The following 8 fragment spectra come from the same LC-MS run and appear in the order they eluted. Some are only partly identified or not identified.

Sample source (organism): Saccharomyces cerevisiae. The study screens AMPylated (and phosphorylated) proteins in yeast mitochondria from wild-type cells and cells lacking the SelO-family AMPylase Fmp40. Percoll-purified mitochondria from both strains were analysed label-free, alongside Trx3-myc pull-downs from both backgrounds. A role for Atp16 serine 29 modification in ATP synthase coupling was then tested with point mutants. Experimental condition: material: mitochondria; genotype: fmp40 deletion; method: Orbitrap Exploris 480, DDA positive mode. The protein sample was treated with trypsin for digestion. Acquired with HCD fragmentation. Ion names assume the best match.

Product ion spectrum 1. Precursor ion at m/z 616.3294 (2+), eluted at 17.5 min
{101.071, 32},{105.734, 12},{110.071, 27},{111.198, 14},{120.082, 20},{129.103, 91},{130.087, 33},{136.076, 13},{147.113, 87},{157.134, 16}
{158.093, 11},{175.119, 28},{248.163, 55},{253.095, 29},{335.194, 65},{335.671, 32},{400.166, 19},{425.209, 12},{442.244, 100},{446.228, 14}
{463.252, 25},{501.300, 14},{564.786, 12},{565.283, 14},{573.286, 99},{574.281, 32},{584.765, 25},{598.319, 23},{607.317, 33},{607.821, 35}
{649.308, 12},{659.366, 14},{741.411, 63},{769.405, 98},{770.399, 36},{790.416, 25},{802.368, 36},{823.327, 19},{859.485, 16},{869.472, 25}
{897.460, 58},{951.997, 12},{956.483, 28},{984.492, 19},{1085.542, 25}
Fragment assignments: y1+ +K at 147.11; y2+ +T at 248.16; y3+ +S at 335.19; y4+ +Q at 463.25; y6+ +PV at 659.37; y7+ +M at 790.42; b4+ at 442.24; b5+ +M at 573.29; b6++ +P at 335.67; b7+ +V at 769.41; b8+ +Q at 897.46; b9+ +S at 984.49; b10+ +T at 1085.54; y1-H2O+ at 129.10; y1-NH3+ at 130.09; y4-NH3+ at 446.23; b4-NH3+ at 425.21; a7+ at 741.41; a8+ at 869.47; p-H2O++ at 607.32; p-NH3++ at 607.82; Imm-Q at 101.07
Best candidate: RGLDMPVQSTK
P(correct): 99%
Other contenders: n/a
Matched intensity: 69%
Bond coverage: 7 of 10

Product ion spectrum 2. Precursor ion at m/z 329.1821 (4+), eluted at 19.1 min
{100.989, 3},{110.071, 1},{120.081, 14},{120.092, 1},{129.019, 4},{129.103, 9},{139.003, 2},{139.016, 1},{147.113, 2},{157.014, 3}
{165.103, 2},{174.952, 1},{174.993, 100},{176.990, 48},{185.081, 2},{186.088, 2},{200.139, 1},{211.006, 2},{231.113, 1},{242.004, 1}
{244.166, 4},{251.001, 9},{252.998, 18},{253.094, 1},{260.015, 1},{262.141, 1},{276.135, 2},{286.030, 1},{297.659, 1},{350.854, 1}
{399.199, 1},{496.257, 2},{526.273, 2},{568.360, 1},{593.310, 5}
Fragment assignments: y1+ +K at 147.11; y2+ +D at 262.14; y3+ +H at 399.20; y4+ +P at 496.26; b5+ at 593.31; y1-H2O+ at 129.10; Imm-H at 110.07; Imm-F at 120.08
Best candidate: VFQFAKPPHDK
P(correct): 90%
Other contenders: n/a
Matched intensity: 14%
Bond coverage: 5 of 10

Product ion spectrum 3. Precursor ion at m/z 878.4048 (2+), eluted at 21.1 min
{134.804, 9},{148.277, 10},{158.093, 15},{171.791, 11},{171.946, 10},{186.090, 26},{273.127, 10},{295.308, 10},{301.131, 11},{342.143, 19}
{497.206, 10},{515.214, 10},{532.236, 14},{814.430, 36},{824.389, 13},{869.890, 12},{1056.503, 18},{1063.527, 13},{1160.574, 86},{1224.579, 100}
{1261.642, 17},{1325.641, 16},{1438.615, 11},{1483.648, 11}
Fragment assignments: y7+ at 824.39; y9+ +TM at 1056.50; y11+ +PA at 1224.58; y12+ +T at 1325.64; b2+ +NA at 186.09; b6+ at 532.24; y10-CH4SO+ at 1063.53; y11-CH4SO+ at 1160.57; b4-H2O+ at 342.14; b6-NH3+ at 515.21; a2+ at 158.09; p-NH3++ at 869.89
Best candidate: NASSATPATMTSM[Oxidation]VSQR
P(correct): 85%
Other contenders: NASSATPATM[Oxidation]TSMVSQR, 5%
The site of the modification is ambiguous.
Matched intensity: 69%
Bond coverage: 5 of 16

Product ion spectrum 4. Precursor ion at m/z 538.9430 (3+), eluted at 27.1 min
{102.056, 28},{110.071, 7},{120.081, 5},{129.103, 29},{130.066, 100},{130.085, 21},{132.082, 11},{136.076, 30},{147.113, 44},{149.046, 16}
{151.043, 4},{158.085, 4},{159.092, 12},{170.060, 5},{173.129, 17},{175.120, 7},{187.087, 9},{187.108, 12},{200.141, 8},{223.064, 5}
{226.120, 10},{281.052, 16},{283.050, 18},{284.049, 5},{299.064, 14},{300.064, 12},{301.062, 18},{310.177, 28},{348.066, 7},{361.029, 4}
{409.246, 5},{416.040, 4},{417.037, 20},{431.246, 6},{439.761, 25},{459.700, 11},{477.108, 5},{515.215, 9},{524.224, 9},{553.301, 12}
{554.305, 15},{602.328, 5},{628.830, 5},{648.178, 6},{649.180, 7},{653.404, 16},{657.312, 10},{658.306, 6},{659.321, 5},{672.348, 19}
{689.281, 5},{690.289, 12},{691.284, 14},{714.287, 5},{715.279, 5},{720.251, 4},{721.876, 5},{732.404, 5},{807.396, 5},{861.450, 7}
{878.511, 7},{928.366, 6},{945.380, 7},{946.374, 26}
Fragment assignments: y1+ +R at 175.12; y5+ at 602.33; y10++ at 628.83; y11++ +S at 672.35; y12++ +V at 721.88; Imm-E at 102.06; Imm-H at 110.07; Imm-F at 120.08
Best candidate: GDVSHRFDVEIANR
P(correct): 90%
Other contenders: n/a
Matched intensity: 10%
Bond coverage: 5 of 13

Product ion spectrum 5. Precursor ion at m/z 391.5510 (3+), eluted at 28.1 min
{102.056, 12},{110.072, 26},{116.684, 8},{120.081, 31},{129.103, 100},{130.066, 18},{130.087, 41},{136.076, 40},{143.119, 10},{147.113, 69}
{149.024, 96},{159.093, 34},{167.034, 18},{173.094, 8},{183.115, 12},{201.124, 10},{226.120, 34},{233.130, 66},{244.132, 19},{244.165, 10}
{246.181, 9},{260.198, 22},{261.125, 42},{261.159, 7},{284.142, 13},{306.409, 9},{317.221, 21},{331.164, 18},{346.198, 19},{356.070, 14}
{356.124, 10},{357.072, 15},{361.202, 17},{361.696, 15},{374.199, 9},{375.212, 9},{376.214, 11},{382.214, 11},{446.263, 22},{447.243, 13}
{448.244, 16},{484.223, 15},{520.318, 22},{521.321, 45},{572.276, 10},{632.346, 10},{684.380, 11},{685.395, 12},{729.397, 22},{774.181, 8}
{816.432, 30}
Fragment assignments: y1+ +K at 147.11; y2+ +V at 246.18; y3+ +A at 317.22; y4+ +E at 446.26; y5+ +W at 632.35; y6+ +P at 729.40; y7+ +S at 816.43; y1-H2O+ at 129.10; y1-NH3+ at 130.09; a2+ at 201.12; DKS internal at 331.16; PWEA internal at 484.22; Imm-E at 102.06; Imm-W at 159.09
Best candidate: LDKSPWEAVK
P(correct): 99%
Other contenders: n/a
Matched intensity: 35%
Bond coverage: 7 of 9

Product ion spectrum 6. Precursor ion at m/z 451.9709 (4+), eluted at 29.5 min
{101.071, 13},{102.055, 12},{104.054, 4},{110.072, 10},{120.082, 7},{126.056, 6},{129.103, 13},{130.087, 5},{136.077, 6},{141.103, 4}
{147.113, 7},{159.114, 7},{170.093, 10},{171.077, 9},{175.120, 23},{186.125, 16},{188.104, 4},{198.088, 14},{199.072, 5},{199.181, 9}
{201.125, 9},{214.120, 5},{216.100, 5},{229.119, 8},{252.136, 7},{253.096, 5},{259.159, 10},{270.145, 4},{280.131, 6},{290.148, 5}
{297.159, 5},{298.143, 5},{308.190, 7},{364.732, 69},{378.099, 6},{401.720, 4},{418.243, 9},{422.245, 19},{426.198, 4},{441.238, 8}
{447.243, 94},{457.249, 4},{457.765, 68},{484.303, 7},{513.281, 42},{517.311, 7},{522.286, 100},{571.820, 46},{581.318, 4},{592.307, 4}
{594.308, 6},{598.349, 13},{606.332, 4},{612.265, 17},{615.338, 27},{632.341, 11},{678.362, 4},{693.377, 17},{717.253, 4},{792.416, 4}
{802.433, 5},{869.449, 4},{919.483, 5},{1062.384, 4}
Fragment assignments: y1+ +R at 175.12; y2+ +D at 290.15; y3+ +K at 418.24; y4+ +V at 517.31; y4++ at 259.16; y5+ +D at 632.34; y8+ +GMV at 919.48; a2+ at 199.18; Imm-E at 102.06; Imm-M at 104.05; Imm-H at 110.07; Imm-Y at 136.08
Best candidate: ILDEDHYGMVDVKDR
P(correct): 90%
Other contenders: n/a
Matched intensity: 12%
Bond coverage: 6 of 14

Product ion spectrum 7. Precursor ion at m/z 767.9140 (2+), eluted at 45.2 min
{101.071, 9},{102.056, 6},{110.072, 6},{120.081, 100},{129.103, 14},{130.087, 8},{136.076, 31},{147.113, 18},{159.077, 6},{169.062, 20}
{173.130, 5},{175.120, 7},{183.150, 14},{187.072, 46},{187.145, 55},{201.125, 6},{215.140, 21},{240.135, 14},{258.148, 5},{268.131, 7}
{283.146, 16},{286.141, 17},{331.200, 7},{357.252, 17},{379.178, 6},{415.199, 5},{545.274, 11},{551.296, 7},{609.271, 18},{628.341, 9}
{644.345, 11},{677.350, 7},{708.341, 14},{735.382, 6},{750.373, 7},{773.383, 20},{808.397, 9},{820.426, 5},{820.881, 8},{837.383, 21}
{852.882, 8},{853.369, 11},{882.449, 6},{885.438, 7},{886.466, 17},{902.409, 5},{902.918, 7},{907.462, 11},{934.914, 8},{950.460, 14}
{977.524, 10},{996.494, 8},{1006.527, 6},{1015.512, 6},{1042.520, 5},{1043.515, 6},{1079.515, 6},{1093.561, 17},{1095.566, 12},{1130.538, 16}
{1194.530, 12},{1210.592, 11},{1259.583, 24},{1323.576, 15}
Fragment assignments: y1+ +K at 147.11; y6+ at 677.35; y7+ +M at 808.40; y8+ +V at 907.46; y9+ +V at 1006.53; y10+ +S at 1093.56; b2+ +LS at 201.13; y1-H2O+ at 129.10; y1-NH3+ at 130.09; a2+ at 173.13; Imm-Q at 101.07; Imm-E at 102.06
Best candidate: LSLQSVVMGSEEKK
P(correct): 90%
Other contenders: n/a
Matched intensity: 13%
Bond coverage: 7 of 13

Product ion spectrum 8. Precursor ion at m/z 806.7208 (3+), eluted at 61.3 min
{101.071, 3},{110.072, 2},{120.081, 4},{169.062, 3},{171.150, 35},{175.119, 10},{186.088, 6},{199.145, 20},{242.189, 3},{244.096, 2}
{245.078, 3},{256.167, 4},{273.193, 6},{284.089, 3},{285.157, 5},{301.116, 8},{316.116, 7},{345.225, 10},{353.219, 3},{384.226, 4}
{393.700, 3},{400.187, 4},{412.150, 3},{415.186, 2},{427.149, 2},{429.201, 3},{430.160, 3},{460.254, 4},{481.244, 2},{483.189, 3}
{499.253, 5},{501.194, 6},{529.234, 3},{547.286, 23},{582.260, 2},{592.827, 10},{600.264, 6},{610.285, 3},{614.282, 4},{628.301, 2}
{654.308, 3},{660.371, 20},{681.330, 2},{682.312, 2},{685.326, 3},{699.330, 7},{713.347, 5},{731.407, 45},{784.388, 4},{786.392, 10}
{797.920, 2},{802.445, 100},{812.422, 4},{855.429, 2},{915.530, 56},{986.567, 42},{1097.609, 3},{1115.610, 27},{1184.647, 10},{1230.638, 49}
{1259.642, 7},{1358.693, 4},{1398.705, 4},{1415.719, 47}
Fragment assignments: y1+ +R at 175.12; y6+ at 786.39; y6++ at 393.70; Imm-H at 110.07; Imm-F at 120.08
Best candidate: NTMGLIHNLEM[Oxidation]NTFPHFTER
P(correct): 30%
Other contenders: NTM[Oxidation]GLIHNLEMNTFPHFTER, 25%
The site of the modification is ambiguous.